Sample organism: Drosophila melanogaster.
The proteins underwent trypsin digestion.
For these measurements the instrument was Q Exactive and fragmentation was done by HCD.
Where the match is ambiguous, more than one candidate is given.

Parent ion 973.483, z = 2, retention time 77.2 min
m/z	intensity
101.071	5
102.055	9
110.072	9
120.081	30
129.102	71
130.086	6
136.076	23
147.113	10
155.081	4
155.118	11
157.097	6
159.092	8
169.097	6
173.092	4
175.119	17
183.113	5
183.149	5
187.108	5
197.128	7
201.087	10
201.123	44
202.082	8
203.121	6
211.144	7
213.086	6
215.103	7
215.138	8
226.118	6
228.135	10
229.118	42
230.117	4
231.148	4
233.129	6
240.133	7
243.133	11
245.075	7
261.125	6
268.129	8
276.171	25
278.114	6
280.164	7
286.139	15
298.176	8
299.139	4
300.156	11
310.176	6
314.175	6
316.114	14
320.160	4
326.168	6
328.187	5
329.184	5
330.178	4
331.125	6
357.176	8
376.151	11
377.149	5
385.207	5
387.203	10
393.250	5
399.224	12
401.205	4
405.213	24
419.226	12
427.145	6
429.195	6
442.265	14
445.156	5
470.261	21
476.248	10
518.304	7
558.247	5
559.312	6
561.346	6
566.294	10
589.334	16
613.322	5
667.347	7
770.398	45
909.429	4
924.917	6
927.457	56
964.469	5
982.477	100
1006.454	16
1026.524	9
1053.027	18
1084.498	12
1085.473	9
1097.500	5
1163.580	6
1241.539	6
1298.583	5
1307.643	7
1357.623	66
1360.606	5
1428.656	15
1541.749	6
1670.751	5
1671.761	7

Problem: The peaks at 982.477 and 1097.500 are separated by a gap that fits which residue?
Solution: The observed gap, 115.023, agrees with the residue mass of aspartate (D), 115.027.

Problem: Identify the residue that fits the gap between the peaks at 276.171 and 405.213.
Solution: A residue mass of 129.043, that of glutamate (E), matches the observed gap of 129.042.

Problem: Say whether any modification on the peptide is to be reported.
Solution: No, none.

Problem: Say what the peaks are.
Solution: 175.119 y1 | 770.398 y5 | 982.477 y7 | 1097.500 y8 | 1357.623 y10 | 1428.656 y11 | 1541.749 y12 | 276.171 b2 | 405.213 b3 | 589.334 b5 | 964.469 b8 | 387.203 b3-H2O | 376.151 int PYD | 442.265 int KELA | 102.055 imm. E | 120.081 imm. F | 136.076 imm. Y | 159.092 imm. W

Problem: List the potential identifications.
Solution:
- FKELAPYDPDWFYVR - 99%

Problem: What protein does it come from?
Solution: Small ribosomal subunit protein eS19A (RpS19a, P39018), residues 42 to 56.

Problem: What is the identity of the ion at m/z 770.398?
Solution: The ion at m/z 770.398 is y5, corresponding to the last 5 residues (WFYVR), charge 1+.